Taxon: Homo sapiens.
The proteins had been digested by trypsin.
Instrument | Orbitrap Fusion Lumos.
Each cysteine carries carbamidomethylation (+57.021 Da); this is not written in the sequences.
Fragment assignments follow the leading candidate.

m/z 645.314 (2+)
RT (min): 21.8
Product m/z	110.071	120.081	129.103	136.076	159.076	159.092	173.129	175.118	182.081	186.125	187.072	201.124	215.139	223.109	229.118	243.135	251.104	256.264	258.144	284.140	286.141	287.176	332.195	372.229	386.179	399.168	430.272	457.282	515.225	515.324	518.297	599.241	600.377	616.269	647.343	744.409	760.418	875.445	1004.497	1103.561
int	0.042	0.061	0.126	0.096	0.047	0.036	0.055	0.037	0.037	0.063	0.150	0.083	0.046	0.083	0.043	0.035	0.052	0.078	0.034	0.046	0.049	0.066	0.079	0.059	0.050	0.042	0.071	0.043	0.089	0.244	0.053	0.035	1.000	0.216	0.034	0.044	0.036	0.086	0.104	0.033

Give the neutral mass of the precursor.
By the relation M = (m/z − 1.00728) × 2, M is 1288.613 Da.

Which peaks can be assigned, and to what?
332.195 (y4), 518.297 (y6), 647.343 (y7), 760.418 (y8), 875.445 (y9), 1004.497 (y10), 1103.561 (y11), 187.072 (b2), 286.141 (b3), 159.076 (a2), 258.144 (a3)

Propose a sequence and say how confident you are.
DAVEDLESVGKGA
Assignment confidence: 99%